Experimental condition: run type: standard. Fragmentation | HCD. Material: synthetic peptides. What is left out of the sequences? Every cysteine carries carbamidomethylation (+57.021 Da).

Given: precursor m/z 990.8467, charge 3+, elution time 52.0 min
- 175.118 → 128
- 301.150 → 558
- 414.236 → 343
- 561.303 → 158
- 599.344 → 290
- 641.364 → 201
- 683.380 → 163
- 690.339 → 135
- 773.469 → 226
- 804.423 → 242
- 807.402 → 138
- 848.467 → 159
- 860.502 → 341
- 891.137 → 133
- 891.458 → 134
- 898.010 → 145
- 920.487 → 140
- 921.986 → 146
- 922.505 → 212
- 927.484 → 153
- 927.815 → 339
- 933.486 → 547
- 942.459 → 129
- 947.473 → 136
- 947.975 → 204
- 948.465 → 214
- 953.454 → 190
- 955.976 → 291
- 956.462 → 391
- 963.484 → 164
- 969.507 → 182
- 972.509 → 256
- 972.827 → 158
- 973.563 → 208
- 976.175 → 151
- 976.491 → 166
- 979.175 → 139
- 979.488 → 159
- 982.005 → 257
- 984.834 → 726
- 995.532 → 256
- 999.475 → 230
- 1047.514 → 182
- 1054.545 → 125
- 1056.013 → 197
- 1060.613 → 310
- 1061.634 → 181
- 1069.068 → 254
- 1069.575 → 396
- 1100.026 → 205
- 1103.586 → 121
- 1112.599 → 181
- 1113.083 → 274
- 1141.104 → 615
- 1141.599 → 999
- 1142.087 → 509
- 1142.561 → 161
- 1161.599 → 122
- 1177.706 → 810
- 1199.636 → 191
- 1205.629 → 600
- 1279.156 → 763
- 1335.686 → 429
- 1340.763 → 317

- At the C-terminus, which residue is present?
  R, that is, arginine.

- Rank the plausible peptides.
  TAQLFEGSFFFSRSPAHSISPLLQFR
Assignment confidence: high
Close rivals: none in contention

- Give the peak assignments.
  y(20)^2 M+1 1141.599 | y(22)^2 1279.156 | parent-18^3 984.834 | y(20)^2 1141.104 | y(21)^2 1205.629 | b(3) 301.150 | y(24)^3 933.486 | y(23)^2 1335.686 | y(18)^2 M+1 1069.575 | b(4) 414.236 | y(7) 860.502 | y(9) 1060.613 | b(17)^2 955.976 | y(10)^2 599.344 | y(17)^2 995.532 | y(18)^2 1069.068 | b(18)^2 999.475 | y(6) 773.469 | b(19)^2 1056.013 | b(19)-17^2 1047.514 | y(19)^2 1112.599 | y(12)^2 683.380 | y(15)^2 848.467 | b(5) 561.303 | y(16)^2 921.986 | b(6) 690.339 | y(1) 175.118 | y(19)-18^2 1103.586